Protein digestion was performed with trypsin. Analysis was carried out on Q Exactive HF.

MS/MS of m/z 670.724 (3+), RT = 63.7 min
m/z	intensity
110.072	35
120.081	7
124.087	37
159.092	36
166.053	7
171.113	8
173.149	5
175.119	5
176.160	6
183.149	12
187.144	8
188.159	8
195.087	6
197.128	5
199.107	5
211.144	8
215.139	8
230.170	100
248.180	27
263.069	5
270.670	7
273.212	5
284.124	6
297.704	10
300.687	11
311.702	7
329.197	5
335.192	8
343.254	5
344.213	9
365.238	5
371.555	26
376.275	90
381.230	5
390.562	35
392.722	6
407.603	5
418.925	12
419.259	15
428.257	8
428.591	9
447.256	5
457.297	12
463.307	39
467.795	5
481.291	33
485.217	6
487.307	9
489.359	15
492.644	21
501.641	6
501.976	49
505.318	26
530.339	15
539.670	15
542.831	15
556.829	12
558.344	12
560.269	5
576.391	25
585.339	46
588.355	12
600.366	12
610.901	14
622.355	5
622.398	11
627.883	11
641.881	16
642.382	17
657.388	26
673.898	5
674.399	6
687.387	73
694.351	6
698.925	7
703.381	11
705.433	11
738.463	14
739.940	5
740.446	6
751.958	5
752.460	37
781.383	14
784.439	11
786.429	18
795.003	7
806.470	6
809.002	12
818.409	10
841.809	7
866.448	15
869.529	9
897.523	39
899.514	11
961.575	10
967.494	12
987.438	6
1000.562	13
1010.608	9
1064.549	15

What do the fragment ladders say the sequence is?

Precursor: m/z 670.724; charge: 3+; neutral mass: 2009.150 Da.

From the C-terminus, the y series, with water plus one proton (19.018) as its origin:
y1 376.275: +357.257 = K(+229.16)
y2 463.307: +87.032 = S
y3 600.366: +137.059 = H
y4 657.388: +57.022 = G
y5 786.429: +129.041 = E
y6 899.514: +113.085 = L/I
y7 1000.562: +101.048 = T
From the last y ion to the intact peptide (MH+): 1009.60 = a stretch that the mass alone does not identify

b series, N-terminal residue first, counted from a proton (1.007):
b1 344.213: +343.206 = N with the terminal +229.16
b2 457.297: +113.084 = L/I
b3 558.344: +101.047 = T
b4 687.387: +129.043 = E
b5 784.439: +97.052 = P
b6 897.523: +113.084 = L/I
b7 1010.608: +113.085 = L/I

Matched to (+229.16)-NITEPIITLEGHSK(+229.16), 2009.156 Da calc. Note that the steps do not separate L from I.

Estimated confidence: very high
Annotation:
110.072	imm(H)
230.170	cleaved tag
300.687	y_3^2
329.197	y_4^2
344.213	b_1
376.275	y_1
457.297	b_2
463.307	y_2
558.344	b_3
600.366	y_3
657.388	y_4
687.387	b_4
784.439	b_5
786.429	y_5
869.529	a_6
897.523	b_6
899.514	y_6
1000.562	y_7
1010.608	b_7